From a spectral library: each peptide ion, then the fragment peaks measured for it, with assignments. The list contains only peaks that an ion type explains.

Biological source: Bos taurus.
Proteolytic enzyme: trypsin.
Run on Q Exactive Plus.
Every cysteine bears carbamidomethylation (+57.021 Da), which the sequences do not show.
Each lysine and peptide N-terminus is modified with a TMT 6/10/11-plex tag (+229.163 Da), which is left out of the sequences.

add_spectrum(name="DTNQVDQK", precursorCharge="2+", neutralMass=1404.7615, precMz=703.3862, peakList={230.170: (100, "intact tag"), 345.197: (22, "b1"), 376.275: (18, "y1"), 487.305: (11, "y2-NH3"), 504.333: (46, "y2"), 560.284: (8, "b3"), 619.362: (10, "y3"), 688.348: (21, "b4"), 694.877: (17, "parent-NH3(2+)"), 787.415: (8, "b5"), 902.439: (25, "b6"), 1061.586: (6, "y7")})
Certainty: very high, 99%

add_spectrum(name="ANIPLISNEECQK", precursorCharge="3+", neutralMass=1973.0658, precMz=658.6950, peakList={101.071: (6, "imm(Q)"), 102.055: (6, "imm(E)"), 133.043: (13, "imm(C(cam))"), 230.170: (100, "intact tag"), 301.207: (8, "b1"), 376.275: (49, "y1"), 415.250: (28, "b2"), 487.307: (8, "y2-NH3"), 500.338: (22, "a3"), 504.333: (13, "y2"), 528.333: (57, "b3"), 625.381: (7, "b4"), 664.364: (18, "y3"), 710.476: (8, "a5"), 738.472: (37, "b5"), 793.404: (11, "y4"), 851.556: (8, "b6")})
Certainty: very high, 99%

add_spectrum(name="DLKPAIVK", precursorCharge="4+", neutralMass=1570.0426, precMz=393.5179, peakList={141.102: (2, "internal PA-CO"), 169.096: (4, "internal PA"), 230.170: (100, "intact tag"), 345.196: (10, "b1"), 376.275: (50, "y1"), 408.273: (61, "b3(2+)"), 430.287: (2, "a2"), 456.801: (5, "b4(2+)"), 458.280: (4, "b2"), 475.345: (28, "y2"), 492.317: (46, "b5(2+)"), 588.427: (2, "y3")})
Certainty: very high, 99%